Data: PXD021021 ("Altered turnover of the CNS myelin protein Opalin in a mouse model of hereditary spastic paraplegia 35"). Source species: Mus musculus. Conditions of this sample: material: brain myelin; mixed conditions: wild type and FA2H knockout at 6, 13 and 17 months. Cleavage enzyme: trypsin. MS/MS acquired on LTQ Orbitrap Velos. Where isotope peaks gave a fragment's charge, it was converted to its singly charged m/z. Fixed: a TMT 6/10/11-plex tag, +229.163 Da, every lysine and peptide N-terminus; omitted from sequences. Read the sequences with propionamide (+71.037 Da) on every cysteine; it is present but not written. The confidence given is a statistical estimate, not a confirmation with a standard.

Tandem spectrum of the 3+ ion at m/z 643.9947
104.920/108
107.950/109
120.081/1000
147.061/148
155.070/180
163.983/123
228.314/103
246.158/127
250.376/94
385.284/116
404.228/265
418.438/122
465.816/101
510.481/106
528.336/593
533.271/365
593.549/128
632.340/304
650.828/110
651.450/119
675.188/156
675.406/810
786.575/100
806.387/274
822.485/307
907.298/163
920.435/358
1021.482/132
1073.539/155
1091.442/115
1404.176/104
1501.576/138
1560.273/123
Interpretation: NIAFFSTNCVEGTAR
ID confidence: secure
Mods: only the fixed ones; Chemical formula: C81[13C]4H133N22[15N]O26S; Share of listed intensity explained: 58%; Bonds covered: 9 of 14; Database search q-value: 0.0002; Source protein: Sodium/potassium-transporting ATPase subunit alpha-1 (Atp1a1, Q8VDN2); Position in protein: 241-255; Organism: Mus musculus; Residues whose order the peaks leave open: N1-A3, F5-S6, G12-T13, A14-R15
Interpreted peaks: 120.081 -> F immonium, 675.406 -> b4, 528.336 -> b3, 533.271 -> y5, 920.435 -> y8, 632.340 -> y6, 806.387 -> y7, 404.228 -> y4, 1021.482 -> y9, 246.158 -> y2